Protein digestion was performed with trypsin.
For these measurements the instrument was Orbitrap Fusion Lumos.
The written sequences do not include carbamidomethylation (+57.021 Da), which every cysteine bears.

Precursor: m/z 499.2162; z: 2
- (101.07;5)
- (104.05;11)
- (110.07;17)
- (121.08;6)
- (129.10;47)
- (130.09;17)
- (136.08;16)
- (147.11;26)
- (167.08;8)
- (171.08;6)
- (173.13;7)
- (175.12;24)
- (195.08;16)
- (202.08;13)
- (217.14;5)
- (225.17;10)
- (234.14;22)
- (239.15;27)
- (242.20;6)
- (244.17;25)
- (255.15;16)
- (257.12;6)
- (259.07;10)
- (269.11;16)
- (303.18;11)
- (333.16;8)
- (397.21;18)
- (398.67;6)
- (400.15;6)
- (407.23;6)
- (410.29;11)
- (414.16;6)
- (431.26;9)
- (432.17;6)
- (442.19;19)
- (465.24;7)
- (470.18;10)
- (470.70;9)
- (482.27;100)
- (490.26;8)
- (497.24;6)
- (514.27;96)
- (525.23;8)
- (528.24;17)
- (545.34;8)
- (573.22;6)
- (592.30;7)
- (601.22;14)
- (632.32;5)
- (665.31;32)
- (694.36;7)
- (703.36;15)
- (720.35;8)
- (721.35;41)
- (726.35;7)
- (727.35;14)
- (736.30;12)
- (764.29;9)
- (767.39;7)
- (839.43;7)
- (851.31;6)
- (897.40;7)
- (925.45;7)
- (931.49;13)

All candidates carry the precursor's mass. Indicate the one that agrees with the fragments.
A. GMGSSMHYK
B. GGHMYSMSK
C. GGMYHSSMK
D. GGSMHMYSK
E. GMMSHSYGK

The answer is D. b and y ions matched: 5 for A, 6 for B, 4 for C, 14 for D and 3 for E.

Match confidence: near certain
Peaks accounted for: [(147.11, "y1"), (234.14, "y2"), (397.21, "y3"), (528.24, "y4"), (665.31, "y5"), (333.16, "y5 2+"), (398.67, "y6 2+"), (442.19, "y7 2+"), (470.70, "y8 2+"), (202.08, "b3"), (470.18, "b5"), (601.22, "b6"), (764.29, "b7"), (851.31, "b8"), (129.10, "y1-H2O"), (130.09, "y1-NH3"), (573.22, "a6"), (400.15, "int. MHM"), (432.17, "int. HMY"), (104.05, "imm M"), (110.07, "imm H"), (136.08, "imm Y")]